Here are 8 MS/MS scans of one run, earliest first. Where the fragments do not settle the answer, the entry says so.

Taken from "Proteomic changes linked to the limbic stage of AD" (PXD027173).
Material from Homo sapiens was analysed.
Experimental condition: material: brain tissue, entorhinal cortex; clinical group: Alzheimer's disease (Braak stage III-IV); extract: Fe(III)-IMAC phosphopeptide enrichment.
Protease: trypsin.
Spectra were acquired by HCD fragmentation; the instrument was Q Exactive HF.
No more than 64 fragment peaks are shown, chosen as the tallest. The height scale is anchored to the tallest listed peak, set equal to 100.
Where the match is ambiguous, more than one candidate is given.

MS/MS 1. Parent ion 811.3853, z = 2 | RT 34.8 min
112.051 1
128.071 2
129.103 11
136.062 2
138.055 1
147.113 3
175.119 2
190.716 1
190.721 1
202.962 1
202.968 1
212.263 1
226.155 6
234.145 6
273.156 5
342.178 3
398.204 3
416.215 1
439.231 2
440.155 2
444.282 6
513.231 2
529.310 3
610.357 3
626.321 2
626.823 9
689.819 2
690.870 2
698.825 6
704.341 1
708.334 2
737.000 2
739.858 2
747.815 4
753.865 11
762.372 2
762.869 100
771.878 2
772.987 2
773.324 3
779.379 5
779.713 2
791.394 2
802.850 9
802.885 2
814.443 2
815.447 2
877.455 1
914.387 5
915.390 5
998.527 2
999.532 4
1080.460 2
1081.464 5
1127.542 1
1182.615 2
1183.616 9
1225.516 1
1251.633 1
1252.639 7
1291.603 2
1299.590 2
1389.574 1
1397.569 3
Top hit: SGKS[Phospho]PSPSPTSPGSLR, fairly high, 90%
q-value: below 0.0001
From protein: Serine/threonine-protein kinase DCLK1 (DCLK1, O15075)
Residues the ladder does not order: S1-K3, P5-S6, P7-S8, P9-S11, P12-L15
Assignments:
112.051 1 ?
128.071 2 ?
129.103 11 ?
136.062 2 ?
138.055 1 ?
147.113 3 ?
175.119 2 y1
190.716 1 ?
190.721 1 ?
202.962 1 ?
202.968 1 ?
212.263 1 ?
226.155 6 ?
234.145 6 ?
273.156 5 b3
342.178 3 b4-H3PO4
398.204 3 ?
416.215 1 ?
439.231 2 b5-H3PO4
440.155 2 b4
444.282 6 ?
513.231 2 ?
529.310 3 y5
610.357 3 ?
626.321 2 y13-H3PO4(2+)
626.823 9 ?
689.819 2 ?
690.870 2 ?
698.825 6 ?
704.341 1 ?
708.334 2 ?
737.000 2 ?
739.858 2 ?
747.815 4 ?
753.865 11 ?
762.372 2 ?
762.869 100 ?
771.878 2 ?
772.987 2 ?
773.324 3 ?
779.379 5 ?
779.713 2 ?
791.394 2 ?
802.850 9 ?
802.885 2 ?
814.443 2 y8
815.447 2 ?
877.455 1 ?
914.387 5 ?
915.390 5 ?
998.527 2 y10
999.532 4 ?
1080.460 2 ?
1081.464 5 ?
1127.542 1 ?
1182.615 2 y12
1183.616 9 ?
1225.516 1 ?
1251.633 1 y13-H3PO4
1252.639 7 ?
1291.603 2 ?
1299.590 2 ?
1389.574 1 ?
1397.569 3 ?

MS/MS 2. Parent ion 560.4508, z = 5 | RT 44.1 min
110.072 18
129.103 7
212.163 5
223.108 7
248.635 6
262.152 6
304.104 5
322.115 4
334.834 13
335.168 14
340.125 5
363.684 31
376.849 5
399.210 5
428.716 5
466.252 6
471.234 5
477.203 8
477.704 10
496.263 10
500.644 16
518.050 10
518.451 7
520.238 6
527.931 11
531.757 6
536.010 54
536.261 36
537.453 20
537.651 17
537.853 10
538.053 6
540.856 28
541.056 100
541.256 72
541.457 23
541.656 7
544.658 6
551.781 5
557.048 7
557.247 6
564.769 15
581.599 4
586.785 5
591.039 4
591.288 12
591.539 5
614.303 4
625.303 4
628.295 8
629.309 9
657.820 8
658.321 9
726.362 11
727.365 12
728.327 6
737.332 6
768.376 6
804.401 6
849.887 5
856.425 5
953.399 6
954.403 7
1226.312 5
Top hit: DSHHTLLHQEGMSVGS[Phospho]PHGSQPHSR, high, 99%
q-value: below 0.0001
From protein: DmX-like protein 2 (DMXL2, Q8TDJ6)
Residues the ladder does not order: D1-H3, H4-L7, Q9-G11, M12-S13, V14-S16, P17-H18, G19-Q21, S24-R25
Assignments:
110.072 18 imm. H
129.103 7 ?
212.163 5 ?
223.108 7 ?
248.635 6 y4(2+)
262.152 6 y2
304.104 5 ?
322.115 4 b3-H2O
334.834 13 y9(3+)
335.168 14 y9(3+)+i
340.125 5 b3
363.684 31 ?
376.849 5 ?
399.210 5 y3
428.716 5 ?
466.252 6 ?
471.234 5 b8(2+)
477.203 8 ?
477.704 10 ?
496.263 10 y4
500.644 16 ?
518.050 10 ?
518.451 7 ?
520.238 6 ?
527.931 11 ?
531.757 6 ?
536.010 54 ?
536.261 36 y10-H3PO4(2+)
537.453 20 ?
537.651 17 ?
537.853 10 ?
538.053 6 ?
540.856 28 parent-H3PO4(5+)
541.056 100 ?
541.256 72 ?
541.457 23 ?
541.656 7 ?
544.658 6 ?
551.781 5 ?
557.048 7 parent-NH3(5+)
557.247 6 parent-NH3(5+)+i
564.769 15 y11-H3PO4(2+)
581.599 4 ?
586.785 5 ?
591.039 4 ?
591.288 12 ?
591.539 5 ?
614.303 4 y12-H3PO4(2+)
625.303 4 ?
628.295 8 b11(2+)
629.309 9 ?
657.820 8 y13-H3PO4(2+)
658.321 9 y13-H3PO4(2+)+i
726.362 11 ?
727.365 12 ?
728.327 6 b13-H2O(2+)
737.332 6 b13(2+)
768.376 6 y7
804.401 6 b7
849.887 5 b16-H3PO4(2+)
856.425 5 ?
953.399 6 ?
954.403 7 ?
1226.312 5 ?

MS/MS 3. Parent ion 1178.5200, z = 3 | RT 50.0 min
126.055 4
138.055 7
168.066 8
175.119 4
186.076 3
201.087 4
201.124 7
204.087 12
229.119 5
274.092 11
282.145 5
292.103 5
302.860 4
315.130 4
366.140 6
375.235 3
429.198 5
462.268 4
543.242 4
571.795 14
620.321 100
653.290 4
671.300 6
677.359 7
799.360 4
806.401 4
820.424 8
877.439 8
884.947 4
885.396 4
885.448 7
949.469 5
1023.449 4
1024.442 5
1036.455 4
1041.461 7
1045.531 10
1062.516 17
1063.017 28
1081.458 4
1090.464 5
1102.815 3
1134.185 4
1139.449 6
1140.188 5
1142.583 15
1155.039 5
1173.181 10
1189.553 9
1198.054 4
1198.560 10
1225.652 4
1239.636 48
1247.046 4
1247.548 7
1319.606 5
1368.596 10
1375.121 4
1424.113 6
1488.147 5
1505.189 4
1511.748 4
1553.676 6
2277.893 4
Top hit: EVAENQQNQSS[Phospho]DPEEEKGSQPPPAAESQSSLR, medium, 70%; EVAENQQNQS[Phospho]SDPEEEKGSQPPPAAESQSSLR, very low, 30%
These differ only in where the modification sits.
From protein: Band 4.1-like protein 2 (EPB41L2, O43491)
Assignments (first sequence):
126.055 4 ?
138.055 7 ?
168.066 8 ?
175.119 4 y1
186.076 3 ?
201.087 4 internal-AE
201.124 7 a2
204.087 12 ?
229.119 5 b2
274.092 11 ?
282.145 5 b3-H2O
292.103 5 ?
302.860 4 ?
315.130 4 internal-AEN
366.140 6 ?
375.235 3 y3
429.198 5 b4
462.268 4 y4
543.242 4 b5
571.795 14 y11(2+)
620.321 100 y12(2+)
653.290 4 b6-H2O
671.300 6 b6
677.359 7 y6
799.360 4 b7
806.401 4 y7
820.424 8 y16(2+)
877.439 8 y8
884.947 4 y17(2+)
885.396 4 ?
885.448 7 y17(2+)+i
949.469 5 y18(2+)
1023.449 4 b9-H2O
1024.442 5 b9-NH3
1036.455 4 ?
1041.461 7 b9
1045.531 10 y10
1062.516 17 y20(2+)
1063.017 28 y20(2+)+i
1081.458 4 ?
1090.464 5 ?
1102.815 3 ?
1134.185 4 ?
1139.449 6 b20-NH3(2+)
1140.188 5 ?
1142.583 15 y11
1155.039 5 ?
1173.181 10 ?
1189.553 9 ?
1198.054 4 y23-H3PO4(2+)
1198.560 10 y23-H3PO4(2+)+i
1225.652 4 ?
1239.636 48 y12
1247.046 4 y23(2+)
1247.548 7 y23(2+)+i
1319.606 5 ?
1368.596 10 ?
1375.121 4 ?
1424.113 6 ?
1488.147 5 ?
1505.189 4 ?
1511.748 4 y15
1553.676 6 ?
2277.893 4 b20-NH3

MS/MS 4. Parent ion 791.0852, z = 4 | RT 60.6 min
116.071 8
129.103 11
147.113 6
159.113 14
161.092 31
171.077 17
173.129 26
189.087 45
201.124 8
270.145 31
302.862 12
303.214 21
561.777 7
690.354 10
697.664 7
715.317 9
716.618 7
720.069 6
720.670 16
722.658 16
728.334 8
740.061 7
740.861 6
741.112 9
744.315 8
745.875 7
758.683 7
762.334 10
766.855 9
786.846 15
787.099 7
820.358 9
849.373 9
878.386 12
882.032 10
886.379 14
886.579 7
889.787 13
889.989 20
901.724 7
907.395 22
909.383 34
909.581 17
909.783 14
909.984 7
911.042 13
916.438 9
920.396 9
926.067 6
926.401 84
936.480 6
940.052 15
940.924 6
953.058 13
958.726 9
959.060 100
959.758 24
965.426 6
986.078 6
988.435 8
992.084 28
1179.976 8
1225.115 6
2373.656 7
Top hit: TSVGSS[Phospho]SSDEYKQEDSQGSGEEEDFIRK, very low, 20%; TSVGSSS[Phospho]SDEYKQEDSQGSGEEEDFIRK, very low, 15%; TSVGS[Phospho]SSSDEYKQEDSQGSGEEEDFIRK, very low, 15%; TSVGSSSS[Phospho]DEYKQEDSQGSGEEEDFIRK, very low, 15%
These differ only in where the modification sits.
Assignments (first sequence):
116.071 8 ?
129.103 11 y1-H2O
147.113 6 y1
159.113 14 ?
161.092 31 a2
171.077 17 b2-H2O
173.129 26 ?
189.087 45 b2
201.124 8 ?
270.145 31 b3-H2O
302.862 12 ?
303.214 21 y2
561.777 7 y9(2+)
690.354 10 ?
697.664 7 ?
715.317 9 ?
716.618 7 ?
720.069 6 ?
720.670 16 ?
722.658 16 ?
728.334 8 ?
740.061 7 ?
740.861 6 ?
741.112 9 ?
744.315 8 ?
745.875 7 ?
758.683 7 y19(3+)
762.334 10 ?
766.855 9 ?
786.846 15 ?
787.099 7 ?
820.358 9 ?
849.373 9 ?
878.386 12 ?
882.032 10 ?
886.379 14 ?
886.579 7 ?
889.787 13 ?
889.989 20 ?
901.724 7 ?
907.395 22 ?
909.383 34 ?
909.581 17 ?
909.783 14 ?
909.984 7 ?
911.042 13 ?
916.438 9 ?
920.396 9 ?
926.067 6 ?
926.401 84 ?
936.480 6 y7
940.052 15 ?
940.924 6 ?
953.058 13 ?
958.726 9 y25(3+)
959.060 100 ?
959.758 24 ?
965.426 6 ?
986.078 6 ?
988.435 8 ?
992.084 28 ?
1179.976 8 ?
1225.115 6 ?
2373.656 7 ?

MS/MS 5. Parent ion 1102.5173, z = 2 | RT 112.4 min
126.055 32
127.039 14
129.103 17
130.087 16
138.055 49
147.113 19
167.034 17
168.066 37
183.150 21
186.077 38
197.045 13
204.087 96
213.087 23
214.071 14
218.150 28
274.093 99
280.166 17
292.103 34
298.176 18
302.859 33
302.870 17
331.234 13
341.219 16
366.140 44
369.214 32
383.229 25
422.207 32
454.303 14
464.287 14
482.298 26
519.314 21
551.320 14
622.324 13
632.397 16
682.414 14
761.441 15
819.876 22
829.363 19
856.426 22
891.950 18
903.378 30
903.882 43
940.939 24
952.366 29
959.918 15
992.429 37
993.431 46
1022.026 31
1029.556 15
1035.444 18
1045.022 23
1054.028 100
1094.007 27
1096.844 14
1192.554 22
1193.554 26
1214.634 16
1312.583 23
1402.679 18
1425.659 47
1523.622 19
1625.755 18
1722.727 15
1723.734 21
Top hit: LPTAVSLYS[Phospho]PTDEQSIM[Oxidation]QK, medium, 80%; LPTAVSLY[Phospho]SPTDEQSIM[Oxidation]QK, very low, 5%
These differ only in where the modification sits.
From protein: Protein piccolo (PCLO, Q9Y6V0)
Assignments (first sequence):
126.055 32 ?
127.039 14 ?
129.103 17 y1-H2O
130.087 16 y1-NH3
138.055 49 ?
147.113 19 y1
167.034 17 ?
168.066 37 ?
183.150 21 a2
186.077 38 ?
197.045 13 ?
204.087 96 ?
213.087 23 ?
214.071 14 ?
218.150 28 ?
274.093 99 ?
280.166 17 ?
292.103 34 ?
298.176 18 ?
302.859 33 ?
302.870 17 ?
331.234 13 ?
341.219 16 ?
366.140 44 ?
369.214 32 ?
383.229 25 b4
422.207 32 y3
454.303 14 a5
464.287 14 b5-H2O
482.298 26 b5
519.314 21 ?
551.320 14 b6-H2O
622.324 13 y5
632.397 16 ?
682.414 14 b7
761.441 15 ?
819.876 22 ?
829.363 19 ?
856.426 22 ?
891.950 18 ?
903.378 30 ?
903.882 43 ?
940.939 24 ?
952.366 29 ?
959.918 15 ?
992.429 37 ?
993.431 46 ?
1022.026 31 ?
1029.556 15 ?
1035.444 18 ?
1045.022 23 ?
1054.028 100 ?
1094.007 27 parent-NH3(2+)
1096.844 14 ?
1192.554 22 y10
1193.554 26 y10+i
1214.634 16 ?
1312.583 23 ?
1402.679 18 ?
1425.659 47 ?
1523.622 19 ?
1625.755 18 ?
1722.727 15 y14
1723.734 21 y14+i

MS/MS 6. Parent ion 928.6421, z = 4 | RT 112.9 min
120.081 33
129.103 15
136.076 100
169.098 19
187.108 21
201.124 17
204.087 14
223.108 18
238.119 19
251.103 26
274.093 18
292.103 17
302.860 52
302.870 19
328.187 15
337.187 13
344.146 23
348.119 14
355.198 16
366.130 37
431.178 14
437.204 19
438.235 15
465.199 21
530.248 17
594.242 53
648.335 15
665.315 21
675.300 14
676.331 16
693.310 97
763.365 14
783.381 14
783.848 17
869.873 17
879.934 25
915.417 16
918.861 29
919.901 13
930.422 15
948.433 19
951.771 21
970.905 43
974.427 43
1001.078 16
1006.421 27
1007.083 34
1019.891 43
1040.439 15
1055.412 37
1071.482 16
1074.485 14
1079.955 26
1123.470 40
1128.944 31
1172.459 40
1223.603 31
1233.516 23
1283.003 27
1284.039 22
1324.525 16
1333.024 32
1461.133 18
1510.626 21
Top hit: YSDVEVPASVTGYSFASDGDSGTC[Carbamidomethyl]S[Phospho]PLRHS[Phospho]FQK, very low, 35%; YSDVEVPASVTGYSFASDGDS[Phospho]GTC[Carbamidomethyl]S[Phospho]PLRHSFQK, very low, 25%; YSDVEVPASVTGYSFASDGDS[Phospho]GTC[Carbamidomethyl]SPLRHS[Phospho]FQK, very low, 10%; YSDVEVPASVTGYSFASDGDSGT[Phospho]C[Carbamidomethyl]S[Phospho]PLRHSFQK, very low, 10%
These differ only in where the modification sits.
Assignments (first sequence):
120.081 33 imm. F
129.103 15 y1-H2O
136.076 100 imm. Y
169.098 19 internal-PA
187.108 21 internal-SV
201.124 17 internal-VT
204.087 14 ?
223.108 18 a2
238.119 19 ?
251.103 26 b2
274.093 18 ?
292.103 17 ?
302.860 52 ?
302.870 19 ?
328.187 15 internal-VEV
337.187 13 ?
344.146 23 internal-DVE
348.119 14 b3-H2O
355.198 16 internal-VPAS
366.130 37 b3
431.178 14 internal-SDVE
437.204 19 a4
438.235 15 ?
465.199 21 b4
530.248 17 ?
594.242 53 b5
648.335 15 ?
665.315 21 a6
675.300 14 b6-H2O
676.331 16 ?
693.310 97 b6
763.365 14 ?
783.381 14 ?
783.848 17 y13-H3PO4(2+)
869.873 17 y15-H3PO4(2+)
879.934 25 ?
915.417 16 ?
918.861 29 y15(2+)
919.901 13 ?
930.422 15 b9-H2O
948.433 19 b9
951.771 21 ?
970.905 43 y17-H3PO4(2+)
974.427 43 ?
1001.078 16 ?
1006.421 27 y18-H3PO4(2+)
1007.083 34 y27(3+)
1019.891 43 y17(2+)
1040.439 15 ?
1055.412 37 y18(2+)
1071.482 16 ?
1074.485 14 ?
1079.955 26 y19-H3PO4(2+)
1123.470 40 y20-H3PO4(2+)
1128.944 31 y19(2+)
1172.459 40 y20(2+)
1223.603 31 ?
1233.516 23 y22-H3PO4(2+)
1283.003 27 ?
1284.039 22 y23-H3PO4(2+)
1324.525 16 y23-NH3(2+)
1333.024 32 y23(2+)
1461.133 18 y27-H3PO4(2+)
1510.626 21 ?

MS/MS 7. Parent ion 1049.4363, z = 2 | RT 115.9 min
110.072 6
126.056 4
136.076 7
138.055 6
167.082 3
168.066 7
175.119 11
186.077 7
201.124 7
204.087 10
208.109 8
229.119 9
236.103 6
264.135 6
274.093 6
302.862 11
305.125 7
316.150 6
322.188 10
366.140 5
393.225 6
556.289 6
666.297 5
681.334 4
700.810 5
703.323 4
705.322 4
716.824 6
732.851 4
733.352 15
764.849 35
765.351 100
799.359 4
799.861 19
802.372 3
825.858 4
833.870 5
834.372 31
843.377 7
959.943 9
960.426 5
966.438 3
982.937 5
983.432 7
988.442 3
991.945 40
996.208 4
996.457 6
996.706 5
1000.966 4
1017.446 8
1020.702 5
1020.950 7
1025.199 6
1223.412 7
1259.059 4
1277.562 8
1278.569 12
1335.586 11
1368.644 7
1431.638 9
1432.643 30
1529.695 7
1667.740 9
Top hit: DLSSS[Phospho]PPGPYGQEM[Oxidation]YAFR, fairly high, 95%
From protein: 5'-AMP-activated protein kinase subunit beta-2 (PRKAB2, O43741)
Residues the ladder does not order: D1-L2, S4-S5, P7-G8, P9-Y10, Q12-E13
Assignments:
110.072 6 ?
126.056 4 ?
136.076 7 imm. Y
138.055 6 ?
167.082 3 ?
168.066 7 ?
175.119 11 y1
186.077 7 ?
201.124 7 a2
204.087 10 ?
208.109 8 ?
229.119 9 b2
236.103 6 ?
264.135 6 ?
274.093 6 ?
302.862 11 ?
305.125 7 ?
316.150 6 b3
322.188 10 y2
366.140 5 ?
393.225 6 y3
556.289 6 y4
666.297 5 ?
681.334 4 ?
700.810 5 ?
703.323 4 y5
705.322 4 ?
716.824 6 ?
732.851 4 y13-CH4SO(2+)
733.352 15 ?
764.849 35 y13(2+)
765.351 100 ?
799.359 4 y14-H3PO4(2+)
799.861 19 ?
802.372 3 ?
825.858 4 ?
833.870 5 ?
834.372 31 ?
843.377 7 ?
959.943 9 ?
960.426 5 y7
966.438 3 ?
982.937 5 ?
983.432 7 ?
988.442 3 ?
991.945 40 ?
996.208 4 ?
996.457 6 ?
996.706 5 ?
1000.966 4 ?
1017.446 8 y8
1020.702 5 ?
1020.950 7 ?
1025.199 6 ?
1223.412 7 ?
1259.059 4 ?
1277.562 8 y10
1278.569 12 y10+i
1335.586 11 ?
1368.644 7 ?
1431.638 9 y12
1432.643 30 ?
1529.695 7 ?
1667.740 9 ?

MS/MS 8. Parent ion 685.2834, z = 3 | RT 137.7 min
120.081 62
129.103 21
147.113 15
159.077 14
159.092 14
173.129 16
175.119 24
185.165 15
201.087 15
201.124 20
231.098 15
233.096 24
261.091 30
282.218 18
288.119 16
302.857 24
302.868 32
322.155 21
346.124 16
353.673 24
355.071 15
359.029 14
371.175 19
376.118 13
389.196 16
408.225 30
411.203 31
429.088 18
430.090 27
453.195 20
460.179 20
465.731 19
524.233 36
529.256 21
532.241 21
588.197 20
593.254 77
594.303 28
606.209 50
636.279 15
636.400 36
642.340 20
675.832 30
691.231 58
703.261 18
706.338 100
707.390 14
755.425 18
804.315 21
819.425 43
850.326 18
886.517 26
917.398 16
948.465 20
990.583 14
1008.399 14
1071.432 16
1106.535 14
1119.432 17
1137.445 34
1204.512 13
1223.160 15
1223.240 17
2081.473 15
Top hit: MEDTEPFSAELLS[Phospho]AMM[Oxidation]R, fairly high, 95%
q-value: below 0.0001
From protein: Guanine nucleotide-binding protein G(o) subunit alpha (GNAO1, P09471)
Residues the ladder does not order: M1-E2, T4-E5, S8-A9
Assignments:
120.081 62 imm. F
129.103 21 ?
147.113 15 ?
159.077 14 internal-SA
159.092 14 ?
173.129 16 ?
175.119 24 y1
185.165 15 ?
201.087 15 internal-AE
201.124 20 ?
231.098 15 internal-TE
233.096 24 a2
261.091 30 b2
282.218 18 ?
288.119 16 internal-SAE
302.857 24 ?
302.868 32 ?
322.155 21 y2
346.124 16 internal-EDT
353.673 24 y6-H3PO4(2+)
355.071 15 ?
359.029 14 ?
371.175 19 ?
376.118 13 b3
389.196 16 y3-CH4SO
408.225 30 ?
411.203 31 ?
429.088 18 ?
430.090 27 ?
453.195 20 y3
460.179 20 ?
465.731 19 ?
524.233 36 y4
529.256 21 ?
532.241 21 internal-PFSAE
588.197 20 b5-H2O
593.254 77 y5-H3PO4
594.303 28 ?
606.209 50 b5
636.279 15 ?
636.400 36 ?
642.340 20 ?
675.832 30 y12-H3PO4(2+)
691.231 58 y5
703.261 18 b6
706.338 100 y6-H3PO4
707.390 14 ?
755.425 18 ?
804.315 21 y6
819.425 43 y7-H3PO4
850.326 18 b7
886.517 26 ?
917.398 16 y7
948.465 20 y8-H3PO4
990.583 14 ?
1008.399 14 b9
1071.432 16 ?
1106.535 14 y10-H3PO4
1119.432 17 b10-H2O
1137.445 34 b10
1204.512 13 y10
1223.160 15 ?
1223.240 17 ?
2081.473 15 ?